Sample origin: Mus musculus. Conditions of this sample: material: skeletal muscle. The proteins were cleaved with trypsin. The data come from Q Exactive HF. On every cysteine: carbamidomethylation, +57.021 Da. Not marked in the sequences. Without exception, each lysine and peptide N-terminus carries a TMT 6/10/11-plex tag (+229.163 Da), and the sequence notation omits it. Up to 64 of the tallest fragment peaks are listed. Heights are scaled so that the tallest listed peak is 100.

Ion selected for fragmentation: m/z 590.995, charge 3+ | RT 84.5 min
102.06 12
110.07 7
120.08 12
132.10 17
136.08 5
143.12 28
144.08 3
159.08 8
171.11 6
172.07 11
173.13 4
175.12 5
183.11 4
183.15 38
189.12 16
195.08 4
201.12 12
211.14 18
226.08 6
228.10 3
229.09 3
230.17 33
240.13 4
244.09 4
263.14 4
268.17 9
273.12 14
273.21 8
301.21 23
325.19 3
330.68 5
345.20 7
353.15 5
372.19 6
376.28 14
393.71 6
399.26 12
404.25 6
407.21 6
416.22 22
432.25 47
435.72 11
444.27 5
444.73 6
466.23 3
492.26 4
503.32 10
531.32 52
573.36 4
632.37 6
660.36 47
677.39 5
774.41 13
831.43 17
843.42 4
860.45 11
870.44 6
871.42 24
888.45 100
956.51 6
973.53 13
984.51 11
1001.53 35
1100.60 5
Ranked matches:
  AMVENGGLVTGNPLGI [0.99]
Modified residues: only the fixed ones
Theoretical neutral mass: 1769.9549 Da
Cleavages seen: 12 of 15
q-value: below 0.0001
Order not fixed by the main ion series: T10-N12, P13-L14
Assigned peaks: 102.06 [imm. E]; 132.10 [y_1]; 144.08 [NG-28 internal]; 159.08 [TG internal]; 171.11 [y_2-18]; 172.07 [NG internal]; 173.13 [VT-28 internal]; 183.11 [VT-18 internal]; 183.15 [PL-28 internal]; 189.12 [y_2]; 201.12 [VT internal]; 211.14 [PL internal]; 226.08 [EN-18 internal]; 229.09 [NGG internal]; 230.17 [tag ion]; 244.09 [EN internal]; 268.17 [PLG internal]; 273.12 [TGN internal]; 273.21 [a_1]; 301.21 [b_1]; 325.19 [NPL internal]; 372.19 [VTGN internal]; 399.26 [y_4]; 404.25 [a_2]; 432.25 [b_2]; 503.32 [a_3]; 531.32 [b_3]; 632.37 [a_4]; 660.36 [b_4]; 774.41 [b_5]; 831.43 [b_6]; 860.45 [a_7]; 870.44 [b_7-18]; 871.42 [b_7-17]; 888.45 [b_7]; 973.53 [a_8]; 984.51 [b_8-17]; 1001.53 [b_8]; 1100.60 [b_9]